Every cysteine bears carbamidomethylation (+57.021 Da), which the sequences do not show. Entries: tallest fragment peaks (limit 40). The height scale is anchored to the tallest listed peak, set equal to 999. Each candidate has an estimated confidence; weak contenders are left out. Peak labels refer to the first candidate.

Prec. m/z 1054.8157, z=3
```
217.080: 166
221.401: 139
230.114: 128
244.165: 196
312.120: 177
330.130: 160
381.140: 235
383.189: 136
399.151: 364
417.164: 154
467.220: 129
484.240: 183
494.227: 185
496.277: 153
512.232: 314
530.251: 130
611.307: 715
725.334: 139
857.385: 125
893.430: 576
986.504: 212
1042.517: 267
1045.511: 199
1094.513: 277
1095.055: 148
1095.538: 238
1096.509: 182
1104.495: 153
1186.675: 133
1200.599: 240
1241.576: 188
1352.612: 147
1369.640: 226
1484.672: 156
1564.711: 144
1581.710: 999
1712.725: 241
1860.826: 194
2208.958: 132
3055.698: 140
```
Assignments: 611.307: y5; 893.430: y8 +PAN; 1094.513: y10 +SN; 1241.576: y11 +F; 1369.640: y12 +Q; 1484.672: y13 +D; 330.130: b3 +EAE; 417.164: b4 +S; 530.251: b5 +I; 1581.710: b14; 1352.612: y12-NH3; 312.120: b3-H2O; 399.151: b4-H2O; 512.232: b5-H2O; 1564.711: b14-NH3; 217.080: int. ES
Putative peptide: EAESILAQNPSYFMPDQFSNPANPAMHR
Estimated confidence: 90%
Mods: none
Calculated mass: 3161.4335 Da
Share of listed intensity explained: 54%
Bond coverage: 10 of 27
Organism: Nitrospira moscoviensis
Order taken from the database: E1-E3, L6-M14, S19-N20, P21-N23, P24-R28

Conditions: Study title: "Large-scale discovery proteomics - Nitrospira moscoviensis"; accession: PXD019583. The biological source of the sample is Nitrospira moscoviensis. Recorded for this sample: run type: fraction series; strain: M-1; genome: NZ_CP011801.1; material: cells; medium: NOB mineral salts medium with nitrite; setting: membrane bioreactor, steady state; extract: soluble protein fraction, high pH reversed-phase fractionated; fraction: high pH fraction 6. The digest was prepared with trypsin. What were the spectra measured on? Q Exactive.